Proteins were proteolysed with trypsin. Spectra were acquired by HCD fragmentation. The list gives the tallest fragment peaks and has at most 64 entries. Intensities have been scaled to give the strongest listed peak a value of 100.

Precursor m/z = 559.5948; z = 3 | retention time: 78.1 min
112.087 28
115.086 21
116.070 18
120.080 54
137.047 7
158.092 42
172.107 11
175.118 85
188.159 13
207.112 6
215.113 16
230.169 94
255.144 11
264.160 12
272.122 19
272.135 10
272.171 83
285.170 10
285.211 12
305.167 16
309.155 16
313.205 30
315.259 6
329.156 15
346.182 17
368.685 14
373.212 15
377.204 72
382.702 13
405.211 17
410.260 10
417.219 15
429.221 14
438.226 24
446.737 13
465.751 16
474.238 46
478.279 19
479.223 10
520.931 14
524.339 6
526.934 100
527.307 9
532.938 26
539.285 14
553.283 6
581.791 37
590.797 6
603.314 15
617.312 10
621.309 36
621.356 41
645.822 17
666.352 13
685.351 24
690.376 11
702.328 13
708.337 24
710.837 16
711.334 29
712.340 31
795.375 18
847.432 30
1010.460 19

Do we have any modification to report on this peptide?
Yes. To report: a TMT 6/10/11-plex tag on the N-terminus and phosphorylation on S3.

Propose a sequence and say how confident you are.
[TMT6plex]-GGS[Phospho]RGGTSSFGAGGGR
Match probability: 95%

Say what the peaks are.
mz,ion
112.087,imm R-NH3
120.080,imm F
158.092,y(1)-NH3
175.118,y(1)
215.113,y(2)-NH3
230.169,cleaved tag
272.135,y(3)-NH3
285.170,b(4)-H3PO4^2+
329.156,y(4)-NH3
346.182,y(4)
417.219,y(5)
474.238,y(6)
526.934,parent-H3PO4^3+
553.283,b(10)-H3PO4^2+
581.791,b(11)-H3PO4^2+
617.312,b(12)-H3PO4^2+
621.309,y(7)
645.822,b(13)-H3PO4^2+
708.337,y(8)
795.375,y(9)
1010.460,y(12)

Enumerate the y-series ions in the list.
y1, y4, y5, y6, y7, y8, y9 and y12.

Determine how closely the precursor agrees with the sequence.
The calculated m/z equals 559.5950; accordingly, the error equals -0.3 ppm.

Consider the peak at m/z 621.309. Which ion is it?
The signal at m/z 621.309 corresponds to y(7), namely the last 7 residues (FGAGGGR), charge 1+.